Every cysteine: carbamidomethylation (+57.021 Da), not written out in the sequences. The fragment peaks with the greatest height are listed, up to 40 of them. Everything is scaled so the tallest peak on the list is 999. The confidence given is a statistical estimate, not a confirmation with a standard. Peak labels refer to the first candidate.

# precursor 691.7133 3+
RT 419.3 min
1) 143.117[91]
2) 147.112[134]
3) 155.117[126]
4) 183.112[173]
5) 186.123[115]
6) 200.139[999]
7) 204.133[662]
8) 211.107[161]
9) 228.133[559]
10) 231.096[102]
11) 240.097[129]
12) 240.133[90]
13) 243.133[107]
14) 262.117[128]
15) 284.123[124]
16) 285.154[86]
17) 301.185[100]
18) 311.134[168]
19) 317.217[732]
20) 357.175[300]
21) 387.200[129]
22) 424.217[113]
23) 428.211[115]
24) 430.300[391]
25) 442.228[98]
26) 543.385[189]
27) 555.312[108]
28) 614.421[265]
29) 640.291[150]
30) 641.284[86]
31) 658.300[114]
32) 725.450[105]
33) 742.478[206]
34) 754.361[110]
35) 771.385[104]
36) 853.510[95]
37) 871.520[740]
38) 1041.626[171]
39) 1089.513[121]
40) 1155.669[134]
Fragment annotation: y1 147.112 | y2 204.133 | y3 317.217 | y4 430.300 | y5 543.385 | y6 614.421 | y7 742.478 | y8 871.520 | y10 1041.626 | y11 1155.669 | b2 228.133 | b3 357.175 | b4 428.211 | b6 658.300 | b7 771.385 | b10 1089.513 | y2-H2O 186.123 | y7-NH3 725.450 | y8-H2O 853.510 | b2-NH3 211.107 | b6-H2O 640.291 | b7-NH3 754.361 | a2 200.139 | internal TE 231.096 | internal LE 243.133 | internal FN 262.117 | internal NGI 285.154 | internal IEQA 442.228
Assignment: NLEATELFNGIEQALILGK, probability 99%
Mods: none | Precursor error: +1.3 ppm | Matched intensity: 83% | Backbone bonds with an ion: 16 of 18 | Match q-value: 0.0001 | Precursor neutral mass: 2072.118 Da

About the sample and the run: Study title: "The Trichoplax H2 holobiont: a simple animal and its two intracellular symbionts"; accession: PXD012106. Organism(s): Trichoplax sp. H2. Sample conditions: material: whole animals. The digestion used trypsin. Which instrument and fragmentation? Q Exactive and HCD.